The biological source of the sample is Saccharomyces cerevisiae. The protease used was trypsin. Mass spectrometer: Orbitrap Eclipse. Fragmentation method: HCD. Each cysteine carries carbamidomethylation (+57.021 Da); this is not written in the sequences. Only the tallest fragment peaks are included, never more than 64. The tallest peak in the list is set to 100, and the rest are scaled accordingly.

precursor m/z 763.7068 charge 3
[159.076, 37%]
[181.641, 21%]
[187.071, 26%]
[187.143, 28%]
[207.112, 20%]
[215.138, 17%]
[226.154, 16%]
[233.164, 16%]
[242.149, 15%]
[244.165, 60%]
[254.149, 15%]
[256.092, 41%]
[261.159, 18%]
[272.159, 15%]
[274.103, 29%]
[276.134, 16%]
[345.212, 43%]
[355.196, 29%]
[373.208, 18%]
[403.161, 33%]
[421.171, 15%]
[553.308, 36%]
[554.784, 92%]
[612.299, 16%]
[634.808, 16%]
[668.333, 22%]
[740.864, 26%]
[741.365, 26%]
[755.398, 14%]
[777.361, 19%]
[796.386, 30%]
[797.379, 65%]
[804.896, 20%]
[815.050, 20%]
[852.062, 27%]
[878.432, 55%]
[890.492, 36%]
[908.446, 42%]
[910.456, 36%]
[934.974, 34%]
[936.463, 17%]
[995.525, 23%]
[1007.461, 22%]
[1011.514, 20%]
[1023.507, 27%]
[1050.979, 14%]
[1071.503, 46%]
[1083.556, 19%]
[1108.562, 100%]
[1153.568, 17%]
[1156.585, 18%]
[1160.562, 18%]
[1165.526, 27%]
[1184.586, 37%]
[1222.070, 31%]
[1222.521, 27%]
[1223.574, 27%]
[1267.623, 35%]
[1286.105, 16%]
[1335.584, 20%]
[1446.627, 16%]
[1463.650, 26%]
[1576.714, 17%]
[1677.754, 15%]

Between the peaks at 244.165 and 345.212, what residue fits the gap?
A residue mass of 101.048, that of threonine (T), matches the observed gap of 101.047.

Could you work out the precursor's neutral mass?
Neutral mass: 2288.099 Da; formula: (m/z − 1.00728) × 3.

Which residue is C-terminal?
Lysine [K].

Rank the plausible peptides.
DASFLFQNVNGNCHNLITPK, very high, 99%

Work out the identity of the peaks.
ion	m/z
y2	244.17
y15++	878.43
y3	345.21
b3-H2O	256.09
a2	159.08
y11	1267.62
y16++	934.97
b4-H2O	403.16
y14-NH3++	796.39
b3	274.10
y13++ M+1	741.37
y13++	740.86
b2	187.07
y14++	804.90
y10	1153.57
y2-H2O	226.15
b4	421.17

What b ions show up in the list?
b2, b3 and b4.

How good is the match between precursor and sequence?
-1.0 ppm, based on a calculated m/z of 763.7075.

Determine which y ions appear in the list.
y2, y3, y10, y11, y13, y14, y15 and y16.

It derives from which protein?
Chitin synthase 3 (CHS3, P29465), residues 282 to 301.